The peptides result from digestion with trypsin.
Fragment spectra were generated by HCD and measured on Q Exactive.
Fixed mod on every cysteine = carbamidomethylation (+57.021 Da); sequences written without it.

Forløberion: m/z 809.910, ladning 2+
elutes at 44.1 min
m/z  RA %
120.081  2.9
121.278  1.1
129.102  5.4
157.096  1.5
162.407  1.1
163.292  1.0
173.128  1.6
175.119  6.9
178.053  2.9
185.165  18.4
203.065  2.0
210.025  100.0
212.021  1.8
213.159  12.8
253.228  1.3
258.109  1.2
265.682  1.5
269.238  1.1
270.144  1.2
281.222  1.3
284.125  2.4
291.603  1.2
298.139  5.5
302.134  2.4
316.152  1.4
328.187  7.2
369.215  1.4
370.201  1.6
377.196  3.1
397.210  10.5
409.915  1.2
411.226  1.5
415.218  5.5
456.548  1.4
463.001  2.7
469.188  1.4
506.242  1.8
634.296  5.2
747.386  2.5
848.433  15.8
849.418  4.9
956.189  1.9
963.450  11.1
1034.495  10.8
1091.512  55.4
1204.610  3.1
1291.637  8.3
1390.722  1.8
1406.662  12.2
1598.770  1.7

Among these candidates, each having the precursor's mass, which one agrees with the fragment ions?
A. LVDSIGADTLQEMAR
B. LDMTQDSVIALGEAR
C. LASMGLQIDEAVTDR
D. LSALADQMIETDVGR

It's A: LVDSIGADTLQEMAR. b and y ions with a match: 15 for A, 2 for B, 1 for C and 1 for D.

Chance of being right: 0.99
Assigned peaks: y1 175.12, a2 185.17, internal-DS 203.07, b2 213.16, internal-QE 258.11, internal-VDS-H2O 284.13, internal-DSI-H2O 298.14, internal-VDS 302.13, internal-DSI 316.15, b3 328.19, y3 377.20, b4-H2O 397.21, b4 415.22, y4 506.24, y5 634.30, y6 747.39, y7 848.43, y8 963.45, y9 1034.50, y10 1091.51, y11 1204.61, y12 1291.64, y13 1406.66